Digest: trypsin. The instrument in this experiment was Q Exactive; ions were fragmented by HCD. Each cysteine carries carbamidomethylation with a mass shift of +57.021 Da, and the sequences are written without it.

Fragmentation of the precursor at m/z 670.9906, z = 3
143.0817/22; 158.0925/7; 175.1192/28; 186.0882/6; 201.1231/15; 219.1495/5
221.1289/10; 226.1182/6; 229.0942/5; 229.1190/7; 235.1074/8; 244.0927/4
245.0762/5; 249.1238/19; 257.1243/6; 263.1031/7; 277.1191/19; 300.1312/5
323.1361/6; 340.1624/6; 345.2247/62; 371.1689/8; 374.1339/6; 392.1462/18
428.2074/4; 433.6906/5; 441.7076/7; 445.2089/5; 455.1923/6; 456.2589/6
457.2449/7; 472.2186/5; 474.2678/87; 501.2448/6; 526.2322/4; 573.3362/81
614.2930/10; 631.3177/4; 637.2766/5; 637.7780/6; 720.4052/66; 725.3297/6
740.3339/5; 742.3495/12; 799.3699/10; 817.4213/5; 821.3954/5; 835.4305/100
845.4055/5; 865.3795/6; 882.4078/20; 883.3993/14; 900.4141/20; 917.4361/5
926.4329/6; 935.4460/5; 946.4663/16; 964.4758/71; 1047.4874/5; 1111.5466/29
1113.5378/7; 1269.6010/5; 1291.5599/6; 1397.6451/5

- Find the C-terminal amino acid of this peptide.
  Arginine, i.e. R.

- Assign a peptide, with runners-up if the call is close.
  {"AANNKDQGTFEDFVEGLR": "99%"}

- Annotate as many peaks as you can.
  143.0817 = b2, 158.0925 = y1-NH3, 175.1192 = y1, 186.0882 = AN internal, 201.1231 = VE-CO internal, 221.1289 = TF-CO internal, 229.0942 = NN internal, 229.1190 = VE internal, 235.1074 = DF-CO internal, 244.0927 = DQ internal, 245.0762 = ED internal, 249.1238 = TF internal, 257.1243 = b3, 263.1031 = DF internal, 277.1191 = FE internal, 300.1312 = ANN internal, 345.2247 = y3, 371.1689 = b4, 374.1339 = FED-H2O internal, 392.1462 = FED internal, 441.7076 = b9-H2O^2, 456.2589 = y4-H2O, 457.2449 = y4-NH3, 472.2186 = NNKD internal, 474.2678 = y4, 573.3362 = y5, 614.2930 = b6, 637.2766 = b12-H2O^2, 637.7780 = b12-H2O^2+i, 720.4052 = y6, 742.3495 = b7, 799.3699 = b8, 817.4213 = y7-H2O, 835.4305 = y7, 882.4078 = b9-H2O, 883.3993 = b9-NH3, 900.4141 = b9, 926.4329 = y16-NH3^2, 946.4663 = y8-H2O, 964.4758 = y8, 1047.4874 = b10, 1111.5466 = y9, 1269.6010 = y11, 1291.5599 = b12